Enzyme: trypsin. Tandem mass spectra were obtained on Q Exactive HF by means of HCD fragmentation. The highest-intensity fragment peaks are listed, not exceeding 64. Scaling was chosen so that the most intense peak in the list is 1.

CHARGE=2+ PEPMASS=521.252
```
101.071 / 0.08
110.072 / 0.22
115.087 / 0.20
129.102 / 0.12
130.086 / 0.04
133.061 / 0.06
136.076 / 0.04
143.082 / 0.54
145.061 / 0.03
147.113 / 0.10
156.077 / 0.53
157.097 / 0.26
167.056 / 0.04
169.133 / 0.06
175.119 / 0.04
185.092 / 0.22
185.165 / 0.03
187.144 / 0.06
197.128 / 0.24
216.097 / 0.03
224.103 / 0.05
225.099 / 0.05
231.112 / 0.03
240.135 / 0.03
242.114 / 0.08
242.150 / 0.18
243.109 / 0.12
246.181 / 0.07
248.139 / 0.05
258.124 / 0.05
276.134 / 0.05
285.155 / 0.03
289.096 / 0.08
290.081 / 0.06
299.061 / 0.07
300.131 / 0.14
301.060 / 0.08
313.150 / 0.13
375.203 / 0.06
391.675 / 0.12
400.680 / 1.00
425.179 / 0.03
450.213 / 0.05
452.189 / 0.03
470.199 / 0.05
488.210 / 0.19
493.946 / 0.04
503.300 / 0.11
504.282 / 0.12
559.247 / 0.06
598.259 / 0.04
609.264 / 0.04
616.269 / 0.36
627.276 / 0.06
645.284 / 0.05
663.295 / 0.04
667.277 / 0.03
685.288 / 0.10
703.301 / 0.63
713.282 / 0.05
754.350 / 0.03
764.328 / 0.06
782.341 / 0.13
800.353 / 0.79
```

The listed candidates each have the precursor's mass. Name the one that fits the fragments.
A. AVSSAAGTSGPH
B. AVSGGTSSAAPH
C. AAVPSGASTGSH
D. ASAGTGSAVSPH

AAVPSGASTGSH, candidate C. Matched ions (b and y): 1 for A, 1 for B, 12 for C and 1 for D.

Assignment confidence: firm
Peak annotations:
y9^2+: 400.680
y9: 800.353
y8: 703.301
b2: 143.082
y1: 156.077
y7: 616.269
int PS-CO: 157.097
int VP: 197.128
imm H: 110.072
int PS: 185.092
a2: 115.087
y5: 488.210
b3: 242.150
y3: 300.131
y9-H2O: 782.341
int PSGA: 313.150
y2: 243.109
y9-H2O^2+: 391.675
y8-H2O: 685.288
int PSG: 242.114
y6: 559.247
int VP-CO: 169.133
y5-H2O: 470.199
int PSG-H2O: 224.103
y10^2+: 450.213
y2-H2O: 225.099
y7-H2O: 598.259
int SG: 145.061
int SGA: 216.097